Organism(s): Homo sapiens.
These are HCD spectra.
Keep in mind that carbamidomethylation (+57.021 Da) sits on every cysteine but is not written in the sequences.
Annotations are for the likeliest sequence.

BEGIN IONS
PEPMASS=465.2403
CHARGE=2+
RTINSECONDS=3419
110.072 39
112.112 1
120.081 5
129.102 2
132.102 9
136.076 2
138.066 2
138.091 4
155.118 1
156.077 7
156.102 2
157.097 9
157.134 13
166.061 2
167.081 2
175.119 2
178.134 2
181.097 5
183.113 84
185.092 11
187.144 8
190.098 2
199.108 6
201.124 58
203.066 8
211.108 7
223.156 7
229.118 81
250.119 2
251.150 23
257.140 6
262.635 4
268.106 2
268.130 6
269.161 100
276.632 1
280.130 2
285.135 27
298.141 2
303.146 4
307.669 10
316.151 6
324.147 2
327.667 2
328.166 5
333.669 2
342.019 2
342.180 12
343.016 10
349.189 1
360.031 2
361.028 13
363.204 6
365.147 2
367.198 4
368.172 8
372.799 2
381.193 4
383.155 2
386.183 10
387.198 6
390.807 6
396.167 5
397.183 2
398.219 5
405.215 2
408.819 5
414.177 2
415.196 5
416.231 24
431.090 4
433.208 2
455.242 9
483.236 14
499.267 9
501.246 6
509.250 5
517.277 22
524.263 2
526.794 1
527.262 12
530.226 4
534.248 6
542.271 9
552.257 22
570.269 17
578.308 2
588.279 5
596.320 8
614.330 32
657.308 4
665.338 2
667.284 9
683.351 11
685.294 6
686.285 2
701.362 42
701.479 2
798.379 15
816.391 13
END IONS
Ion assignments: y1 132.102 | y2 269.161 | y3 416.231 | y4 517.277 | y5 614.330 | y5^2 307.669 | y6 701.362 | y7 816.391 | b2 229.118 | b3 316.151 | b7 798.379 | y2-18 251.150 | y3-18 398.219 | y4-18 499.267 | y5-18 596.320 | y6-18 683.351 | y6-18^2 342.180 | b2-18 211.108 | b3-18 298.141 | a2 201.124 | int SP-28 157.097 | int SP-18 167.081 | int PT-18 181.097 | int SP 185.092 | int PT 199.108 | int DS 203.066 | int FH-28 257.140 | int FH 285.135 | int TFH-18 368.172 | int TFH 386.183 | int SPTF 433.208 | int PTFH 483.236 | Imm-H 110.072 | Imm-F 120.081
ID: LDSPTFHL (firm, 99%)
Calculated mass: 928.4654 Da; Precursor error: +0.7 ppm; Share of listed intensity explained: 63%; Backbone bonds with an ion: 7 of 7; Protein's organism: Homo sapiens; Neutral mass: 928.466 Da; Order not fixed by the main ion series: none